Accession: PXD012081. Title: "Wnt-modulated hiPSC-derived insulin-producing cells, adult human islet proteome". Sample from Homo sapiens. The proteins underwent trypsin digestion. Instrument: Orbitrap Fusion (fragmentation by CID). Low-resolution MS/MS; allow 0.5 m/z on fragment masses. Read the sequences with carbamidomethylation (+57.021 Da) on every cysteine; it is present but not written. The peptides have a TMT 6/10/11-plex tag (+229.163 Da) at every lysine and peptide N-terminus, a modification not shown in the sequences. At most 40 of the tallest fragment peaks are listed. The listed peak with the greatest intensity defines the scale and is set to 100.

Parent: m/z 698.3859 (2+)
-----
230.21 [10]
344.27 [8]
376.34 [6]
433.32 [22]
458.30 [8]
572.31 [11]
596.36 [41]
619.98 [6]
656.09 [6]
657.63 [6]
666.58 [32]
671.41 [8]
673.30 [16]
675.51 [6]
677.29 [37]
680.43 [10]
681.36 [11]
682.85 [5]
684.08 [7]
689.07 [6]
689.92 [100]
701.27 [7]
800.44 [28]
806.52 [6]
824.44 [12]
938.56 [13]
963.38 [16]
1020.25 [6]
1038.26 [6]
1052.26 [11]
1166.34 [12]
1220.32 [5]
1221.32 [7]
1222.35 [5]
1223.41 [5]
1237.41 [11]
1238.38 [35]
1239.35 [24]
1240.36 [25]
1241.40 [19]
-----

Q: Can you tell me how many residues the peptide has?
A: Residues: 8.

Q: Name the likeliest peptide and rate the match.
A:
* NNNEVYGK	99%

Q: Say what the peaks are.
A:
* 344.27 = b1
* 376.34 = y1
* 433.32 = y2
* 458.30 = b2
* 572.31 = b3
* 596.36 = y3
* 701.27 = b4
* 800.44 = b5
* 806.52 = y5-H2O
* 824.44 = y5
* 938.56 = y6
* 963.38 = b6

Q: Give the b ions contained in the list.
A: b1, b2, b3, b4, b5 and b6.

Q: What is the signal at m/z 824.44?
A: The ion y5 gives the peak at m/z 824.44; it corresponds to the last 5 residues (EVYGK), charge 1+.

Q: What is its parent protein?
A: Adhesion G-protein coupled receptor G6 (ADGRG6, Q86SQ4), residues 994 to 1001.

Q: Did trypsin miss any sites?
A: No missed sites.